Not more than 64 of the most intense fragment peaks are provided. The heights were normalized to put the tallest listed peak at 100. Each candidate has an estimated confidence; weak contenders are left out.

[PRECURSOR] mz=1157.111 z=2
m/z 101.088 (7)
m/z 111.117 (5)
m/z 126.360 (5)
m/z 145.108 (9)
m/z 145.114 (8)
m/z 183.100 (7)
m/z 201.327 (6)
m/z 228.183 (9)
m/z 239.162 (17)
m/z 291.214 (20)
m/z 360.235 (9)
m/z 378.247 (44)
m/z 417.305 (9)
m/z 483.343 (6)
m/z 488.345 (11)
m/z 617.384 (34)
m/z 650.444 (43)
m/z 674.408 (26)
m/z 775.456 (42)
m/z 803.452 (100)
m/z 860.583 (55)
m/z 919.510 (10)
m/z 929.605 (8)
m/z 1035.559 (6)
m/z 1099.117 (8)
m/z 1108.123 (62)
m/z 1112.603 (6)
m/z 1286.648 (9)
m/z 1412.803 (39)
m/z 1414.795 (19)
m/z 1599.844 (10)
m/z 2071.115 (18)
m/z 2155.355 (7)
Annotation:
- 145.108: whole tag
- 291.214: y1
- 360.235: y2-18
- 378.247: y2
- 417.305: b1
- 483.343: int PLK[iTRAQ4plex]
- 488.345: b2
- 617.384: b3
- 650.444: y3
- 674.408: b4
- 775.456: a5
- 803.452: b5
- 860.583: y5
- 919.510: b13-98^2
- 929.605: y6-98
- 1108.123: precursor-98^2
- 1286.648: b9
- 1412.803: y10-98
Plausible peptides:
- [iTRAQ4plex]-K[iTRAQ4plex]AEGEPQEES[Phospho]PLK[iTRAQ4plex]SK[iTRAQ4plex] (secure)
PTMs: an iTRAQ 4-plex tag on the N-terminus, an iTRAQ 4-plex tag on K1, phosphorylation on S10, an iTRAQ 4-plex tag on K13 and an iTRAQ 4-plex tag on K15 | Matched intensity: 79% | Protein match: Bcl-2-associated transcription factor 1 (Bclaf1, Q8K019) | Taxon: Mus musculus | Precursor neutral mass: 2312.207 Da | Order not shown by the fragments: P6-E9, P11-L12

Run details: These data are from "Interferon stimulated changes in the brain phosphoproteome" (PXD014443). Organism: Mus musculus. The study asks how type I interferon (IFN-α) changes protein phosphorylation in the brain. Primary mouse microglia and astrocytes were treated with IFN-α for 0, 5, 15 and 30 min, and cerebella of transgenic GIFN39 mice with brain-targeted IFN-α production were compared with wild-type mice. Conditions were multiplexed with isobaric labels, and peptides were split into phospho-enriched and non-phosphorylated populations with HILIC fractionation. Sample conditions: material: primary astrocytes; extract: singly phosphorylated peptides; fraction: 2. The proteins had been digested by trypsin. Which instrument? Q Exactive.